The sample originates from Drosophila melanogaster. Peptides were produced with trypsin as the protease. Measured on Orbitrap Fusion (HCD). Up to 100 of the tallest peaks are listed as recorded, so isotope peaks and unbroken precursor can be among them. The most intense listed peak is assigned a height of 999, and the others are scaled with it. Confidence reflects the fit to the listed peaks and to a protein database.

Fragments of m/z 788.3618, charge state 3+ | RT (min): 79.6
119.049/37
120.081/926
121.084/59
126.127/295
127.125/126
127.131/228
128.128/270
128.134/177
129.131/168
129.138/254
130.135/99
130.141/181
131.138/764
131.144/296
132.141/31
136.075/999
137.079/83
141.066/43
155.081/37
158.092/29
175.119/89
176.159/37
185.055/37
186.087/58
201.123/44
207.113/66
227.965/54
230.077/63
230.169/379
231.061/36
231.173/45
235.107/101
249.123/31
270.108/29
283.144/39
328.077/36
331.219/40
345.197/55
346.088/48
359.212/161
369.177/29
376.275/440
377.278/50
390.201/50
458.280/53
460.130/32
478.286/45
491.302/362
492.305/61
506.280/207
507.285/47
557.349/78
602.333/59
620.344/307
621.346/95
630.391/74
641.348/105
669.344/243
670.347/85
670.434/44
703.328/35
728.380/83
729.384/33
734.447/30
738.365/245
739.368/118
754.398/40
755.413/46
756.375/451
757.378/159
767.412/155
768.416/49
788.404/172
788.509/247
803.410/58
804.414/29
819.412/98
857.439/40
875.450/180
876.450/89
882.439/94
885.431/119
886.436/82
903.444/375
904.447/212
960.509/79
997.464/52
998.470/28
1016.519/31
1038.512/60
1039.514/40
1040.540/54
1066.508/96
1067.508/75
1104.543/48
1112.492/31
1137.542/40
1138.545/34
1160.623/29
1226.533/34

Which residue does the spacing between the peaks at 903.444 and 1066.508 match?
For a gap of 163.064, the match is tyrosine (Y), with residue mass 163.063.

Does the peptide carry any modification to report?
Yes, modified as follows: a TMT 6/10/11-plex tag on the N-terminus and a TMT 6/10/11-plex tag on K15.

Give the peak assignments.
imm(F) (120.081), imm(F) iso1 (121.084), reporter (126.127), reporter (127.125), reporter (127.131), reporter (128.128), reporter (128.134), reporter (129.131), reporter (129.138), reporter (130.135), reporter (130.141), reporter (131.138), reporter (131.144), reporter iso1 (132.141), imm(Y) (136.075), imm(Y) iso1 (137.079), internal AN-CO (158.092), internal AN (186.087), internal SF-CO (207.113), internal ND (230.077), intact tag (230.169), internal DD (231.061), intact tag iso1 (231.173), internal SF (235.107), a1 (331.219), internal DDD (346.088), b1 (359.212), y1 (376.275), y1 iso1 (377.278), internal NDDD (460.130), a2 (478.286), y2 (491.302), y2 iso1 (492.305), b2 (506.280), b2 iso1 (507.285), y3-H2O (602.333), y3 (620.344), y3 iso1 (621.346), a3 (641.348), b3 (669.344), b3 iso1 (670.347), a4 (728.380), a4 iso1 (729.384), b4-H2O (738.365), b4-H2O iso1 (739.368), b4 (756.375), b4 iso1 (757.378), y4 (767.412), y4 iso1 (768.416), a5 (875.450), a5 iso1 (876.450), y5 (882.439), b5-H2O (885.431), b5-H2O iso1 (886.436), b5 (903.444), b5 iso1 (904.447), y6 (997.464), y6 iso1 (998.470), a6 (1038.512), a6 iso1 (1039.514), b6 (1066.508), b6 iso1 (1067.508), y7 (1112.492), b7 (1137.542), b7 iso1 (1138.545), y8 (1226.533)

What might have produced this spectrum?
[TMT6plex]-EFYSFYANDDDFEDK[TMT6plex]
P(correct): 0.99

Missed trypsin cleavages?
No missed cleavages.